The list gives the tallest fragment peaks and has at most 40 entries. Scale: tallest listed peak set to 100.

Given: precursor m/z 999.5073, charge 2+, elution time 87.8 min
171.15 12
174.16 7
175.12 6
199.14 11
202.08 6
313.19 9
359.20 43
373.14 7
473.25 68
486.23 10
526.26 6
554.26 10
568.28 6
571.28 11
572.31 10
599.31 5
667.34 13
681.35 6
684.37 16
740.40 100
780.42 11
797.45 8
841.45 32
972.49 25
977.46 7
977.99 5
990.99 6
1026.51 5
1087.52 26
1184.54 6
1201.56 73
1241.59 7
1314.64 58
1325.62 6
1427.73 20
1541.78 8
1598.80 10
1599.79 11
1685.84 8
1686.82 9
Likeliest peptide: VVNSGNLLNDMTPAVNPSR
Confidence in the match: 0.99
Other possibilities: none close
Molecular formula: C83H140N26O29S; Error: +0.0 ppm; Share of listed intensity explained: 88%; Cleavages seen: 15 of 18; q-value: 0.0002; Residues the ladder does not order: P13-A14, P17-S18
What each peak is: {"171.15": "a2", "175.12": "y1", "199.14": "b2", "202.08": "int NS", "313.19": "b3", "359.20": "y3", "373.14": "int NSGN", "473.25": "y4", "554.26": "b6-NH3", "571.28": "b6", "572.31": "y5", "667.34": "b7-NH3", "684.37": "b7", "740.40": "y7", "780.42": "b8-NH3", "797.45": "b8", "841.45": "y8", "972.49": "y9", "990.99": "parent-NH3^2", "1026.51": "b10", "1087.52": "y10", "1184.54": "y11-NH3", "1201.56": "y11", "1241.59": "b12-NH3", "1314.64": "y12", "1427.73": "y13", "1541.78": "y14", "1598.80": "y15"}

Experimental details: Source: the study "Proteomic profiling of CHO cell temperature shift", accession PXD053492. Species sampled: Cricetulus griseus. The sample: strain: CHO-K1 (monoclonal antibody producing); material: cells; medium: SFM-II; treatment: 37 °C (no shift). Enzymatic digestion was performed using trypsin. Instrument: Orbitrap Eclipse, HCD.